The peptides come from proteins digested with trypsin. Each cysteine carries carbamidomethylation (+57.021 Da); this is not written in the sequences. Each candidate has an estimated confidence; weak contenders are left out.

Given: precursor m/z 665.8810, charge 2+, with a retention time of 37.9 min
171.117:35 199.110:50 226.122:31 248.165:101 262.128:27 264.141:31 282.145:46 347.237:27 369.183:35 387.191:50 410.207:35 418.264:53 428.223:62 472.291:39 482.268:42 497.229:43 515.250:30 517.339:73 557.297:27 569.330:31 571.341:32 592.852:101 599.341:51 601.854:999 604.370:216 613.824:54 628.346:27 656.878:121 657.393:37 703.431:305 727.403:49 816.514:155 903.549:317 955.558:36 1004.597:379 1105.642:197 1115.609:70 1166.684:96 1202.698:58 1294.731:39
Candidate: GAPTTSLVSVAVTK (confidence 99%)
Monoisotopic mass: 1329.7504 Da
Precursor error: -2.2 ppm
Intensity explained: 80%
Bond coverage: 10 of 13
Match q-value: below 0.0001
Observed mass: 1329.747 Da
Annotated peaks: [(199.110, "PT internal"), (226.122, "b3"), (248.165, "y2"), (410.207, "b5-18"), (418.264, "y4"), (497.229, "b6-18"), (515.250, "b6"), (517.339, "y5"), (592.852, "y12-18^2"), (599.341, "PTTSLV internal"), (601.854, "y12^2"), (604.370, "y6"), (656.878, "precursor-18^2"), (703.431, "y7"), (727.403, "b8"), (816.514, "y8"), (903.549, "y9"), (1004.597, "y10"), (1105.642, "y11"), (1202.698, "y12")]